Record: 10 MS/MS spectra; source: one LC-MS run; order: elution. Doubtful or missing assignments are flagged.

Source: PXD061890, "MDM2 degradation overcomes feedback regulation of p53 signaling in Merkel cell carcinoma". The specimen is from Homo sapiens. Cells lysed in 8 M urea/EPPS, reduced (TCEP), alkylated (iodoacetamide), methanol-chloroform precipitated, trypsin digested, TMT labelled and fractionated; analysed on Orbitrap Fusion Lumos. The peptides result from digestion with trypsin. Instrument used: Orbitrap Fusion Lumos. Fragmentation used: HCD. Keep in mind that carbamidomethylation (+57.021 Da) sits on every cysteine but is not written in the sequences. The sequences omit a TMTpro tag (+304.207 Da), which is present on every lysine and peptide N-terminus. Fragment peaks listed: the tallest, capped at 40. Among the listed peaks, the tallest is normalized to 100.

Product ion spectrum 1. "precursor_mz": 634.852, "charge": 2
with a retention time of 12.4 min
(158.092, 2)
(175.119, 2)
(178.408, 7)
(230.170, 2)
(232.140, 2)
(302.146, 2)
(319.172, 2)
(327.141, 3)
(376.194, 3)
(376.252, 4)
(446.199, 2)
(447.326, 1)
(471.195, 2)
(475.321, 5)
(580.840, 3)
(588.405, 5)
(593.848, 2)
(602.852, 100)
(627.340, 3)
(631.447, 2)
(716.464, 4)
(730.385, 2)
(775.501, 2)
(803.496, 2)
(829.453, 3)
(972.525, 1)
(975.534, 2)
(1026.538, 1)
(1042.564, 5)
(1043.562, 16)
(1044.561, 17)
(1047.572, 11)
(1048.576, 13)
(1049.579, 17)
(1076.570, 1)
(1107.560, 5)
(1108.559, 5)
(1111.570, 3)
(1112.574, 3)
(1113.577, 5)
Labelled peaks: {"y1 +R": 175.119, "y2 +G": 232.140, "y3 +S": 319.172, "b1 +A": 376.252, "b2 +V": 475.321, "b3 +L": 588.405, "b4 +Q": 716.464, "b5 +S": 803.496, "y1-NH3": 158.092, "y3-NH3": 302.146, "y7-CH4SO": 730.385, "y8-CH4SO": 829.453, "b8-H2O": 1076.570, "a2": 447.326, "a5": 775.501, "p-CH4SO²⁺": 602.852}
Candidates, best first:
  AVLQSM[Oxidation]SGR (90%)
Explained intensity: 51%

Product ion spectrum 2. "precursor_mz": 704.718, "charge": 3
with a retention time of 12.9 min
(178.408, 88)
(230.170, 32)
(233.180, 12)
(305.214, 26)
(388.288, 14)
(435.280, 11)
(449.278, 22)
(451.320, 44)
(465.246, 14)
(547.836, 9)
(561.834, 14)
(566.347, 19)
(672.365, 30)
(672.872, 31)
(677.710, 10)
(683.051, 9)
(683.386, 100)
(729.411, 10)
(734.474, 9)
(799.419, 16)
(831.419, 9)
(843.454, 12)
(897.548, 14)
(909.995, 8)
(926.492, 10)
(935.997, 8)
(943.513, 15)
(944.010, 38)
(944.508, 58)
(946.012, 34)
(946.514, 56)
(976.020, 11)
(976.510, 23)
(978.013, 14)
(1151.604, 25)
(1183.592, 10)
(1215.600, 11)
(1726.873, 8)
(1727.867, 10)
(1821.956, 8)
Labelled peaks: {"y1 +K": 451.320, "y2 +D": 566.347, "y3 +Y": 729.411, "y4 +N": 843.454, "y7 +PQM[Oxidation]": 1215.600, "b1 +C": 465.246, "b2 +K": 897.548, "b2²⁺": 449.278, "b4²⁺ +PQ": 561.834, "b8²⁺": 831.419, "y5-CH4SO": 926.492, "y7-CH4SO": 1151.604, "p-CH4SO³⁺": 683.386, "cleaved tag": 305.214}
Candidates, best first:
  CKPQM[Oxidation]NYDK (99%)
Explained intensity: 37%

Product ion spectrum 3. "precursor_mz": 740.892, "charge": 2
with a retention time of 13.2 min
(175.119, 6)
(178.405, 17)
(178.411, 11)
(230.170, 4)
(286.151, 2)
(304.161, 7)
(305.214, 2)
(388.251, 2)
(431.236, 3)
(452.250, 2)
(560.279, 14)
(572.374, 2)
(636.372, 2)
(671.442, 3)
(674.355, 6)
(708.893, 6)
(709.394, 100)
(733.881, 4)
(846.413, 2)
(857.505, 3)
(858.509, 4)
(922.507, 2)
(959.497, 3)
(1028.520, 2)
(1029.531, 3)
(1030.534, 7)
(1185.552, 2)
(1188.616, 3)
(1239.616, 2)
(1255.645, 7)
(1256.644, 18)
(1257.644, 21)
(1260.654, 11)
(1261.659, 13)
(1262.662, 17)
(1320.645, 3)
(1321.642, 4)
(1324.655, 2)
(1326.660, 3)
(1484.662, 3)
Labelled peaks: {"y1 +R": 175.119, "y3 +QQ": 431.236, "y4 +E": 560.279, "y9": 1029.531, "b1 +M[Oxidation]": 452.250, "b3 +AL": 636.372, "y2-NH3": 286.151, "b3-CH4SO": 572.374, "b4-CH4SO": 671.442, "b6-CH4SO": 857.505, "p-CH4SO²⁺": 708.893, "cleaved tag": 305.214}
Candidates, best first:
  M[Oxidation]ALVADEQQR (90%)
Explained intensity: 15%

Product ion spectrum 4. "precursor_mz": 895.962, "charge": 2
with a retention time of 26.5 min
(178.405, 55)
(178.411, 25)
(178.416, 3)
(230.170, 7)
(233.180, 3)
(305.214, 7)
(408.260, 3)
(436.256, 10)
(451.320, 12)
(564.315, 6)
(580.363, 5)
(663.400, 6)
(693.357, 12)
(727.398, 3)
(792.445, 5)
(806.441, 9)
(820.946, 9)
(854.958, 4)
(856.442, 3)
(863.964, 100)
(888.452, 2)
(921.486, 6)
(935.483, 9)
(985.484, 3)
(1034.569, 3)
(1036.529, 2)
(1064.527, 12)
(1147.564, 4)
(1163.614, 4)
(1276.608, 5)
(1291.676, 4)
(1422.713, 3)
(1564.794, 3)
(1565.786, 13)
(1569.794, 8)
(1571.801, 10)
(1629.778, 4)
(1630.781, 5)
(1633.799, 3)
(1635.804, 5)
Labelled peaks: {"y1 +K": 451.320, "y2 +E": 580.363, "y3 +M[Oxidation]": 727.398, "y4 +E": 856.442, "y5 +E": 985.484, "b1 +M": 436.256, "b2 +Q": 564.315, "b3 +E": 693.357, "b4 +I": 806.441, "b5 +E": 935.483, "b6 +E": 1064.527, "y3-CH4SO": 663.400, "y4-CH4SO": 792.445, "y5-CH4SO": 921.486, "y6-CH4SO": 1034.569, "y7-CH4SO": 1163.614, "y8-CH4SO": 1291.676, "b7-CH4SO": 1147.564, "b8-CH4SO": 1276.608, "a1": 408.260, "a6": 1036.529, "p-CH4SO²⁺": 863.964, "cleaved tag": 305.214}
Candidates, best first:
  MQEIEEM[Oxidation]EK (99%)
Explained intensity: 59%

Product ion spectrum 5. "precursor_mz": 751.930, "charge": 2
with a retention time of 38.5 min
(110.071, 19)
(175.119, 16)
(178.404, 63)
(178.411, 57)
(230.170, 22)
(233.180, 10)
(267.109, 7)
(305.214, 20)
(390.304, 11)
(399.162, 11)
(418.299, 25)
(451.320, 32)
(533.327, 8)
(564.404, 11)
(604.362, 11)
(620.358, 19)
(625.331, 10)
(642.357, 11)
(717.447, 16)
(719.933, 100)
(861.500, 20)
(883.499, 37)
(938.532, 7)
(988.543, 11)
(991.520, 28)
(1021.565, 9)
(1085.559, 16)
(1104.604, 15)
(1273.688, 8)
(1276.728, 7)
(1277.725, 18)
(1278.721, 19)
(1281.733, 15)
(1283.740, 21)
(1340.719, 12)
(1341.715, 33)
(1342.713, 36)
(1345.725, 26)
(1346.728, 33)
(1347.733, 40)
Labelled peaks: {"y1 +R": 175.119, "y5": 642.357, "y7 +LQ": 883.499, "y9 +SD": 1085.559, "b1 +L": 418.299, "b3 +SD": 620.358, "b5 +LQ": 861.500, "y5-NH3": 625.331, "a1": 390.304, "cleaved tag": 305.214}
Candidates, best first:
  LSDLQPQIER (90%)
Explained intensity: 21%

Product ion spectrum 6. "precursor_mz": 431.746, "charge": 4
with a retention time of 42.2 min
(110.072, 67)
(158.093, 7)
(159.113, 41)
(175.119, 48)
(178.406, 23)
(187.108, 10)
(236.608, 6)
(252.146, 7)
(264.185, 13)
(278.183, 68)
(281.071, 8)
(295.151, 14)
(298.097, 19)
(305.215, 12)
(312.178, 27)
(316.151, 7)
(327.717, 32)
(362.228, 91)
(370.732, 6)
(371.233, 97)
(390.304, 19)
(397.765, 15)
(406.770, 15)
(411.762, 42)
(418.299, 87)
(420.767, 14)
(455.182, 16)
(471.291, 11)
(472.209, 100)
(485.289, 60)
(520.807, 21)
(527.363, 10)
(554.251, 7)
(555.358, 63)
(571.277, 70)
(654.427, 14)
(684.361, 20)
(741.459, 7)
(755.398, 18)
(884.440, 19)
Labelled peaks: {"y1 +R": 175.119, "y2 +H": 312.178, "y3 +C": 472.209, "y3²⁺": 236.608, "y4 +V": 571.277, "y5 +L": 684.361, "y6 +A": 755.398, "y7 +E": 884.440, "b1 +L": 418.299, "b2 +H": 555.358, "b2²⁺": 278.183, "b3 +V": 654.427, "b3²⁺": 327.717, "b4 +S": 741.459, "b4²⁺": 371.233, "b5²⁺ +V": 420.767, "b6²⁺ +E": 485.289, "b7²⁺ +A": 520.807, "y1-NH3": 158.093, "y2-NH3": 295.151, "y3-NH3": 455.182, "y4-NH3": 554.251, "b4-H2O²⁺": 362.228, "b5-H2O²⁺": 411.762, "a1": 390.304, "a2": 527.363, "VS-CO internal": 159.113, "VS internal": 187.108, "CH internal": 298.097, "SVE internal": 316.151, "immonium H": 110.072, "cleaved tag": 305.215}
Candidates, best first:
  LHVSVEALVCHR (99%)
Explained intensity: 92%

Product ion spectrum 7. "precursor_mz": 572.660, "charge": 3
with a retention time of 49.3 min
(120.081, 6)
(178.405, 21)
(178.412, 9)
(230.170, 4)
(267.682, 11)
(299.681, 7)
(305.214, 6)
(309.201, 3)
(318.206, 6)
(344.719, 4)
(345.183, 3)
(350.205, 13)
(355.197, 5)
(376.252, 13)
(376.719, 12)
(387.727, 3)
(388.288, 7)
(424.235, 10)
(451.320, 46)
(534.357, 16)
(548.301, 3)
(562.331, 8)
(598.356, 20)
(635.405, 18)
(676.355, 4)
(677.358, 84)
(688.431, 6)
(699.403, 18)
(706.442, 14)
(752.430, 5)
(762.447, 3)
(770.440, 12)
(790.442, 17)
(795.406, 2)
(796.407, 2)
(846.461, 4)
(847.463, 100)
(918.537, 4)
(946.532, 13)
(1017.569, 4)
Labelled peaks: {"y1 +K": 451.320, "y2 +M[Oxidation]": 598.356, "y2²⁺": 299.681, "y3 +T": 699.403, "y3²⁺": 350.205, "y4 +A": 770.440, "b1 +A": 376.252, "b2 +W": 562.331, "b3 +D": 677.358, "b4 +I": 790.442, "b5 +G": 847.463, "b6 +V": 946.532, "b7 +A": 1017.569, "y2-CH4SO": 534.357, "y2-CH4SO²⁺": 267.682, "y3-CH4SO": 635.405, "y3-CH4SO²⁺": 318.206, "y4-CH4SO": 706.442, "y4-H2O": 752.430, "y4-H2O²⁺": 376.719, "a4": 762.447, "a6": 918.537, "cleaved tag": 305.214}
Candidates, best first:
  AWDIGVATM[Oxidation]K (99%)
Explained intensity: 82%

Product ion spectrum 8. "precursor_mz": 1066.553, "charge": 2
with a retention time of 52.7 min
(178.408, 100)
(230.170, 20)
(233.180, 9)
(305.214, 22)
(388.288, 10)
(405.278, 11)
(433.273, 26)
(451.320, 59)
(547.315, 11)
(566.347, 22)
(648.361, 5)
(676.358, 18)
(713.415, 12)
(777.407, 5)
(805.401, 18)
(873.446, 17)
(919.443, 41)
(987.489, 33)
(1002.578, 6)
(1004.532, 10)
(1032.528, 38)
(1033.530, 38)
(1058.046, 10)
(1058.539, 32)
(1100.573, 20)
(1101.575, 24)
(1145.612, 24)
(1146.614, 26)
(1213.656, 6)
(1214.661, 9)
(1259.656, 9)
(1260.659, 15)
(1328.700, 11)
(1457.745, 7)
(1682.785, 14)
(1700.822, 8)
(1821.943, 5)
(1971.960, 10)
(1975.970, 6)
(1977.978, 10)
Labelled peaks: {"y1 +K": 451.320, "y2 +D": 566.347, "y3 +F": 713.415, "y4 +C": 873.446, "y5 +N": 987.489, "y6 +L": 1100.573, "y7 +I": 1213.656, "b1 +Q": 433.273, "b2 +N": 547.315, "b3 +E": 676.358, "b4 +E": 805.401, "b5 +N": 919.443, "b6 +I": 1032.528, "b7 +L": 1145.612, "b8 +N": 1259.656, "a1": 405.278, "a3": 648.361, "a4": 777.407, "a6": 1004.532, "p-NH3²⁺": 1058.046, "cleaved tag": 305.214, "b6 iso1": 1033.530, "y6 iso1": 1101.575, "b7 iso1": 1146.614, "b8 iso1": 1260.659}
Candidates, best first:
  QNEENILNCFDK (99%)
Explained intensity: 67%

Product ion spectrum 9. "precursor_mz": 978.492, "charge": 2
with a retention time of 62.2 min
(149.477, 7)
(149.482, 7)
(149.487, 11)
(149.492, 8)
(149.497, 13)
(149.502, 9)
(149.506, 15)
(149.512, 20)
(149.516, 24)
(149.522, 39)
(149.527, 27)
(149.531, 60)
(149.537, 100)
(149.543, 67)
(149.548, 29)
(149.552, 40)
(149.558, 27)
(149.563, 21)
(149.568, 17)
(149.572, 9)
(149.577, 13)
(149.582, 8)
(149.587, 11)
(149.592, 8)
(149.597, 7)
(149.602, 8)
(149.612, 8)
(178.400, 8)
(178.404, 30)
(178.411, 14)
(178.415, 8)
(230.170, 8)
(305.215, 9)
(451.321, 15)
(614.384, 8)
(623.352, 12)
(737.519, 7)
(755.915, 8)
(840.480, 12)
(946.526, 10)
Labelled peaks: {"y5": 623.352, "cleaved tag": 305.215}
Candidates, best first:
  NLLIDDDDDFSTIR (60%)

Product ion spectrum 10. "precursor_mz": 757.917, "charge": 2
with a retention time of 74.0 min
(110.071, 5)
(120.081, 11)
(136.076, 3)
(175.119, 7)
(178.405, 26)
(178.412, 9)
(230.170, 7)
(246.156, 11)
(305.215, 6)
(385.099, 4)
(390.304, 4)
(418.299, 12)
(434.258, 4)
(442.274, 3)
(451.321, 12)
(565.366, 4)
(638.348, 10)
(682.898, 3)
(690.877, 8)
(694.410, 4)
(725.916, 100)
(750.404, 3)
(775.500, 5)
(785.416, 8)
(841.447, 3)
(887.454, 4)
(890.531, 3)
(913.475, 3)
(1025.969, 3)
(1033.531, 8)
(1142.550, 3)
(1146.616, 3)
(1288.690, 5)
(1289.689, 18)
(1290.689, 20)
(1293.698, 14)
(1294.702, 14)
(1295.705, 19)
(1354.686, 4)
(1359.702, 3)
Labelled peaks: {"y1 +R": 175.119, "y2 +A": 246.156, "b1 +L": 418.299, "b2 +F": 565.366, "b3 +E": 694.410, "b4 +M[Oxidation]": 841.447, "y9-CH4SO": 1033.531, "b5-CH4SO": 890.531, "a1": 390.304, "p-CH4SO²⁺": 725.916, "immonium F": 120.081, "cleaved tag": 305.215}
Candidates, best first:
  LFEM[Oxidation]LVSEAR (90%)
Explained intensity: 44%